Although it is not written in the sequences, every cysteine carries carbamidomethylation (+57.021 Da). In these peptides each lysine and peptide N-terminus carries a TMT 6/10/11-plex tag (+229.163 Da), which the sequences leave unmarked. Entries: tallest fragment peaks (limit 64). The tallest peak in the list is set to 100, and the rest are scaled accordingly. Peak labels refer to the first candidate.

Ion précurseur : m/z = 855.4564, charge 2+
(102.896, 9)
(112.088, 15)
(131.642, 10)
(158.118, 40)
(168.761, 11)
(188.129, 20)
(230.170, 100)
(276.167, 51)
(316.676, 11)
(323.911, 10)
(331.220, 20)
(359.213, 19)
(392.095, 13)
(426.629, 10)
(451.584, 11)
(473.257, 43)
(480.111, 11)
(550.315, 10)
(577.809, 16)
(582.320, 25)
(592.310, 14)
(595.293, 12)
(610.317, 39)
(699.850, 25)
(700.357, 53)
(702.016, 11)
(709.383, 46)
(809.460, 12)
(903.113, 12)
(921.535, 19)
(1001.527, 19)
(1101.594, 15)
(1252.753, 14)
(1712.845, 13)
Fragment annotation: 276.167 y2 +TR, 1001.527 y9, 359.213 b1 +E, 473.257 b2 +N, 610.317 b3 +H, 709.383 b4 +V, 921.535 b6 +VL, 592.310 b3-H2O, 331.220 a1, 582.320 a3, 112.088 R-NH3 immonium, 230.170 whole tag
Ranked matches:
- ENHVVLASPEETR (99%)
PTMs: only the fixed ones; Bond coverage: 6 of 12; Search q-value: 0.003; Measured neutral mass: 1708.898 Da

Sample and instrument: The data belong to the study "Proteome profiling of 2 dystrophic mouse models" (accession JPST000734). Organism(s): Mus musculus. Recorded for this sample: strain: C57BL/6 background; material: tibialis anterior muscle; health: mixed: healthy and Duchenne muscular dystrophy models; time: 16 weeks of age; multiplexed genotypes: wild type, mdx, mdx52 (3 mice each); fraction: IEF fraction 60. The protease used was trypsin. Run on Q Exactive, fragmented with HCD.